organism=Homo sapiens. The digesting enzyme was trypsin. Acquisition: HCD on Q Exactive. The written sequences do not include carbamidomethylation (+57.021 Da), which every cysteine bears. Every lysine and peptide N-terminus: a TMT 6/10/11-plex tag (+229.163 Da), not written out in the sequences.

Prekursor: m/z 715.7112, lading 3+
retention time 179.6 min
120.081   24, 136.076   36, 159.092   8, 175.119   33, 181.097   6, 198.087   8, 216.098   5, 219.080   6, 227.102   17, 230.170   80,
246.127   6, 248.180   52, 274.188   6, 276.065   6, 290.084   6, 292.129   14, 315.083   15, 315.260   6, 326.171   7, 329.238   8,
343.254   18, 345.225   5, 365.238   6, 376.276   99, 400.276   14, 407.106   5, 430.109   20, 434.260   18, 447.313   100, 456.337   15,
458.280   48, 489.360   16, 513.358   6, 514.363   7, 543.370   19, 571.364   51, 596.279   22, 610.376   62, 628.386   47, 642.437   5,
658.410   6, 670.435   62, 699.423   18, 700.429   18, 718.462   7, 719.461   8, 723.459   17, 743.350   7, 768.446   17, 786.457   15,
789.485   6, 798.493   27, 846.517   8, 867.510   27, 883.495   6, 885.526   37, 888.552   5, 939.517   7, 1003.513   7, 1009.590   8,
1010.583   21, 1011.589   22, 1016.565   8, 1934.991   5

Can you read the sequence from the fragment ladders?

Neutral precursor mass: 2144.112 Da, from m/z 715.7112 at charge 3+.

The y series goes from the C-terminus, and its starting value is water plus a proton (19.018):
y1 376.276: +357.258 = K(+229.16)
y2 447.313: +71.037 = A
y3 610.376: +163.063 = Y
y4 723.459: +113.083 = L/I
y5 883.495: +160.036 = C(+57.02)
The whole peptide (MH+) lies 1261.62 above the last y ion, matching an unassigned stretch

b series (read from the N-terminus; start 1.007, a proton):
b1 343.254: +342.247 = L/I with the terminal +229.16
b2 458.280: +115.026 = D
b3 571.364: +113.084 = L/I
b4 670.435: +99.071 = V
b5 798.493: +128.058 = Q
b6 885.526: +87.033 = S
b7 1016.565: +131.039 = M

The complement of y 883.495 lies 246.07 from b 1016.565: a gap consistent with D + M

So far the sequence reads LDLVQSM{246.07}CLYAK, with masses in place of the unread parts. Each L may be isoleucine.

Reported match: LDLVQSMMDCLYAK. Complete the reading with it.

MD accounts for the 246.07 gap (calc. 246.067).
Whole peptide: calculated 2144.109 Da, measured 2144.112.

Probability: 99%
Peak assignments: 447.31 [y(2)], 376.28 [y(1)], 230.17 [whole tag], 670.44 [b(4)], 610.38 [y(3)], 571.36 [b(3)], 458.28 [b(2)], 885.53 [b(6)], 136.08 [Imm-Y], 798.49 [b(5)], 867.51 [b(6)-18], 543.37 [a(3)], 343.25 [b(1)], 723.46 [y(4)], 1016.57 [b(7)], 198.09 [internal QS-18], 276.07 [internal DC], 883.50 [y(5)], 219.08 [internal SM], 315.26 [a(1)], 642.44 [a(4)], 216.10 [internal QS], 407.11 [internal MDC]